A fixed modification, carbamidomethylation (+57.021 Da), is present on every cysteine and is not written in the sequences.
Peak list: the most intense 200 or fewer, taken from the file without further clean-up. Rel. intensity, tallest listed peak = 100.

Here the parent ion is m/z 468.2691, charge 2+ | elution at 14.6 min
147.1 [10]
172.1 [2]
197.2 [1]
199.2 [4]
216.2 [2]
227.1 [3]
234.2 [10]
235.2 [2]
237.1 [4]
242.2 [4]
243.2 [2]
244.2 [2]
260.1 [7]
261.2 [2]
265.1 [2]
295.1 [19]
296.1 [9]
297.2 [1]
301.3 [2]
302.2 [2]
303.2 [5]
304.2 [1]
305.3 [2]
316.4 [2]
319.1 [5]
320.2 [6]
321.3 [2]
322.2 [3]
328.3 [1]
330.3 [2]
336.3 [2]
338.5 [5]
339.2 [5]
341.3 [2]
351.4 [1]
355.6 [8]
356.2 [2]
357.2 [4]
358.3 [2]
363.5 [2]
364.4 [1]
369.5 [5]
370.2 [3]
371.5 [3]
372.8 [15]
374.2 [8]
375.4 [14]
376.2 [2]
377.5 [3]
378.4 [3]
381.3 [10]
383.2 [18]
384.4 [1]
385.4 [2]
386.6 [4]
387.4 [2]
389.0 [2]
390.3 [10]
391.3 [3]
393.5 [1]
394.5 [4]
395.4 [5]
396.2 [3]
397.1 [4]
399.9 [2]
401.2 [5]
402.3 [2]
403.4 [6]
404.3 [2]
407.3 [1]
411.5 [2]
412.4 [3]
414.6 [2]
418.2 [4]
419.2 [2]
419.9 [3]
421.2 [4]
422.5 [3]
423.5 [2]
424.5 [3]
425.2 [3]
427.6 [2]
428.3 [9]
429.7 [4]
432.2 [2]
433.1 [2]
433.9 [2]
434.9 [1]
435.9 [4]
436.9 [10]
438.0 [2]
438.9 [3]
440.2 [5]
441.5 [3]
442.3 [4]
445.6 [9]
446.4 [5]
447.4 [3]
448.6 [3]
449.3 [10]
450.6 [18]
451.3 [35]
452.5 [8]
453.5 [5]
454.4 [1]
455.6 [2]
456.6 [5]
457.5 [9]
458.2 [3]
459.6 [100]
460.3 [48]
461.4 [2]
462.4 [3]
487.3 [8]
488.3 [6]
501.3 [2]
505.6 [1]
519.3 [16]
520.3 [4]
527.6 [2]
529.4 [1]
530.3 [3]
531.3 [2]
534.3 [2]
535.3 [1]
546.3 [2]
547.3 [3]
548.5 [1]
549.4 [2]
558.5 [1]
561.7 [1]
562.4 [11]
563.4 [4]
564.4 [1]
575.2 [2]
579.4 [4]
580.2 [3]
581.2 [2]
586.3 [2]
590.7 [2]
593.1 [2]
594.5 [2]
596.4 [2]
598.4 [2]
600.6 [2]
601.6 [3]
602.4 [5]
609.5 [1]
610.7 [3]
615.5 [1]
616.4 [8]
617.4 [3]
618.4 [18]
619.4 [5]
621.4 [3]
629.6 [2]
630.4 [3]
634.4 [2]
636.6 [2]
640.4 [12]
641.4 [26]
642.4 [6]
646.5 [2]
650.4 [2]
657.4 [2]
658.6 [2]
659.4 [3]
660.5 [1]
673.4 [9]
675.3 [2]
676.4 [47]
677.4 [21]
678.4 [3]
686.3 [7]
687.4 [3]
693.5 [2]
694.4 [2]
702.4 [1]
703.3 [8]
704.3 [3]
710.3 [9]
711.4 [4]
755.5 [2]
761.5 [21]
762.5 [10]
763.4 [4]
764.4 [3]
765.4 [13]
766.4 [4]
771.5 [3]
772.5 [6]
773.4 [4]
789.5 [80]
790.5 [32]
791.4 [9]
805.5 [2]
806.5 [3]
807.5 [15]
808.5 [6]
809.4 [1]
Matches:
1. YRELNLK (98%)
Calculated mass: 934.5236 Da
Precursor error: +0.0 ppm
Share of listed intensity explained: 32%
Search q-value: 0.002
Organism: Bacillus subtilis
Fragment annotation:
  459.6 precursor-H2O++
  789.5 b6+
  676.4 b5+
  790.5 b6+ iso1
  761.5 a6+
  677.4 b5+ iso1
  562.4 b4+
  449.3 b3+
  147.1 y1+
  616.4 y5+
  374.2 y3+
  487.3 y4+
  260.1 y2+
  320.2 b2+
  421.2 a3+
  563.4 b4+ iso1
  659.4 b5-NH3+
  617.4 y5+ iso1
  660.5 b5-NH3+ iso1

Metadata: Sampled organism(s): Bacillus subtilis subsp. subtilis str. 168. Recorded for this sample: strain: 168 trp+; material: cells (intracellular proteins); extract: Lys-C digest; method: LTQ Orbitrap Elite, CID. Peptides were fragmented with CID. Fragment tolerance: 0.5 m/z.